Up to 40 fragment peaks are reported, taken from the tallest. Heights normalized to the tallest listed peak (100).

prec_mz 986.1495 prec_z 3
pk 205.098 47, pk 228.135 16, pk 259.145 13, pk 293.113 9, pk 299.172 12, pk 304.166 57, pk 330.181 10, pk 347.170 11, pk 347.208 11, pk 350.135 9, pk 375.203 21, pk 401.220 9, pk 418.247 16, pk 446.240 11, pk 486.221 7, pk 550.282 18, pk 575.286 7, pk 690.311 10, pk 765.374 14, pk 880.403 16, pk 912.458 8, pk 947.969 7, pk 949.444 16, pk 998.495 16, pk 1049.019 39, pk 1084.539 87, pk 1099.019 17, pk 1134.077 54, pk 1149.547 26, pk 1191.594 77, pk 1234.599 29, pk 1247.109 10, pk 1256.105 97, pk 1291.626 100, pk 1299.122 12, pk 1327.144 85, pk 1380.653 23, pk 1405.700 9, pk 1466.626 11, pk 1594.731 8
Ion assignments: y8+ 949.444; y15++ 912.458; y16++ +A 947.969; y17++ +T 998.495; y18++ +T 1049.019; y19++ +A 1084.539; y20++ +V 1134.077; y21++ +D 1191.594; y22++ +E 1256.105; y23++ +A 1291.626; y24++ +A 1327.144; b2+ +FG 205.098; b3+ +V 304.166; b4+ +A 375.203; b5+ +A 446.240; b6+ +E 575.286; b7+ +D 690.311; y22-H2O++ 1247.109; a4+ 347.208; a5+ 418.247; GVA internal 228.135; YE internal 293.113; GVAA internal 299.172
Potential peptides:
* FGVAAEDVATTAYEIVRVDRDSGELVC(pam)	outside chance

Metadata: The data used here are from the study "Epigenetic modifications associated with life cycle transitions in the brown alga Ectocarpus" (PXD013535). Organism(s): Ectocarpus siliculosus. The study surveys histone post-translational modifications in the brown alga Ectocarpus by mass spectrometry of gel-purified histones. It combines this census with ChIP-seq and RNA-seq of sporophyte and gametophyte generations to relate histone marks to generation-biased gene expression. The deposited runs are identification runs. The protein sample was treated with trypsin for digestion. Spectra were recorded on Q Exactive HF-X using HCD fragmentation.